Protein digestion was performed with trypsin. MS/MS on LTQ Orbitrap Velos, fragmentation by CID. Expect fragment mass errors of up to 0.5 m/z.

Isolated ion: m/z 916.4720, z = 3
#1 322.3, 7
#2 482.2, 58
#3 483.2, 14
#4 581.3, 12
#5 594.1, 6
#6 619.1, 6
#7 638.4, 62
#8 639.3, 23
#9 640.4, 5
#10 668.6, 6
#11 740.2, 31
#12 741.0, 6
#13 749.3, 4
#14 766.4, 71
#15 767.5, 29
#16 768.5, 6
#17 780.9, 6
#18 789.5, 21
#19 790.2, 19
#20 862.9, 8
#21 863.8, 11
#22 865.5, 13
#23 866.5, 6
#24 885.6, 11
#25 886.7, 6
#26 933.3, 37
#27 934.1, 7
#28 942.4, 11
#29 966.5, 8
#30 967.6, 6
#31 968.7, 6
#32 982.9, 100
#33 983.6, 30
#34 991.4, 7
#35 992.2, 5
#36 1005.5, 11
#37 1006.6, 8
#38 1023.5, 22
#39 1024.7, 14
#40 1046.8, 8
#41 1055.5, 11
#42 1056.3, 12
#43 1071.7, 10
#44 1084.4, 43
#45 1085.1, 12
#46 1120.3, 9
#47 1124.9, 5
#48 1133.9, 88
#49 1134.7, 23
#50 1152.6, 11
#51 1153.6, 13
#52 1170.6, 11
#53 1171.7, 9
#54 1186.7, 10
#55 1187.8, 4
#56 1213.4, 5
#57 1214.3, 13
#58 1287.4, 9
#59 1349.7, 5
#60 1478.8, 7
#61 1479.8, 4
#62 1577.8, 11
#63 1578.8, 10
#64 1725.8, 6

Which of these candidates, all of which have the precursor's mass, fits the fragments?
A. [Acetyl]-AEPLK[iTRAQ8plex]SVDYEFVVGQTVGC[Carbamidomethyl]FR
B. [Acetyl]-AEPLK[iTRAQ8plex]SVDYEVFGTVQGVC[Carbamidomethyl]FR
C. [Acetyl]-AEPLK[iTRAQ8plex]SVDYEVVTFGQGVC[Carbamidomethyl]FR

Answer: B
Compare the matched b and y ions: 17 for A, 26 for B and 21 for C.

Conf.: almost certain, 99%
Fragment annotation:
982.9  b15-H2O^2
1133.9  b18^2
766.4  y6
638.4  y5
482.2  y3
1084.4  b17^2
740.2  b10^2
767.5  y6 13C
639.3  y5 13C
1023.5  y9
789.5  b11^2
483.2  y3 13C
1024.7  y9 13C
1153.6  y10-NH3
865.5  y7
581.3  y4
885.6  b5
1170.6  y10
1055.5  b16^2
1005.5  y9-H2O
1577.8  b11
1152.6  y10-H2O
942.4  b14^2
1186.7  b8
1071.7  b7
1578.8  b11 13C
1171.7  y10 13C
1287.4  b20^2
1006.6  y9-H2O 13C
1046.8  b16-H2O^2
862.9  b12^2
966.5  y8
322.3  y2
1478.8  b10
866.5  y7 13C
967.6  y8 13C
886.7  b5 13C
594.1  b8^2
1349.7  b9
1479.8  b10 13C
1187.8  b8 13C
749.3  y6-NH3